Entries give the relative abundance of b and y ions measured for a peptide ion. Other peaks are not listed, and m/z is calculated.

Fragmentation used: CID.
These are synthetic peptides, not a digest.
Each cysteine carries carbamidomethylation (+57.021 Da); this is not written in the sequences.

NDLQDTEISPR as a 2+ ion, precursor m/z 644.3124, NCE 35
{230.077, 141} [b2]
{272.172, 270} [y2]
{301.169, 15} [y5^2]
{343.161, 473} [b3]
{359.204, 999} [y3]
{409.206, 21} [y7^2]
{471.220, 195} [b4]
{472.288, 344} [y4]
{473.235, 86} [y8^2]
{529.777, 135} [y9^2]
{586.247, 185} [b5]
{587.291, 98} [y10^2]
{601.330, 245} [y5]
{687.294, 86} [b6]
{702.378, 259} [y6]
{816.337, 179} [b7]
{817.405, 733} [y7]
{929.421, 728} [b8]
{945.464, 907} [y8]
{1016.453, 267} [b9]
{1058.548, 156} [y9]
{1113.506, 42} [b10]
{1173.575, 4} [y10]

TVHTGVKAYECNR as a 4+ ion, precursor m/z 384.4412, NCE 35
{145.085, 7} [y2^2]
{169.595, 10} [b3^2]
{175.119, 74} [y1]
{201.123, 77} [b2]
{220.119, 42} [b4^2]
{225.100, 82} [y3^2]
{248.629, 19} [b5^2]
{265.489, 5} [b8^3]
{289.162, 393} [y2]
{314.148, 26} [y7^3]
{338.182, 133} [b3]
{347.171, 95} [y8^3]
{362.857, 331} [b10^3]
{366.178, 80} [y9^3]
{371.153, 632} [y5^2]
{397.730, 17} [b8^2]
{399.861, 193} [y10^3]
{406.671, 35} [y6^2]
{416.201, 42} [b11^3]
{445.547, 754} [y11^3]
{449.193, 455} [y3]
{454.215, 103} [b12^3]
{470.719, 249} [y7^2]
{478.570, 999} [y12^3]
{479.261, 410} [b9^2]
{496.251, 19} [b5]
{520.253, 503} [y8^2]
{543.783, 198} [b10^2]
{548.764, 120} [y9^2]
{578.235, 52} [y4]
{595.320, 31} [b6]
{599.288, 154} [y10^2]
{623.798, 6} [b11^2]
{667.817, 17} [y11^2]
{717.351, 2} [y12^2]
{723.415, 6} [b7]
{741.298, 6} [y5]
{794.452, 7} [b8]
{812.336, 7} [y6]
{1039.499, 1} [y8]

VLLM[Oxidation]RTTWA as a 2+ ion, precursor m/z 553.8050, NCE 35
{213.160, 201} [b2]
{276.134, 306} [y2]
{315.194, 1} [b5^2]
{326.244, 49} [b3]
{377.182, 75} [y3]
{391.187, 3} [y6^2]
{416.241, 36} [b7^2]
{447.729, 794} [y7^2]
{473.279, 70} [b4]
{478.230, 124} [y4]
{504.271, 163} [y8^2]
{509.281, 999} [b8^2]
{629.380, 95} [b5]
{634.331, 122} [y5]
{730.428, 165} [b6]
{781.366, 242} [y6]
{831.476, 757} [b7]
{894.450, 635} [y7]
{1007.534, 25} [y8]
{1017.555, 11} [b8]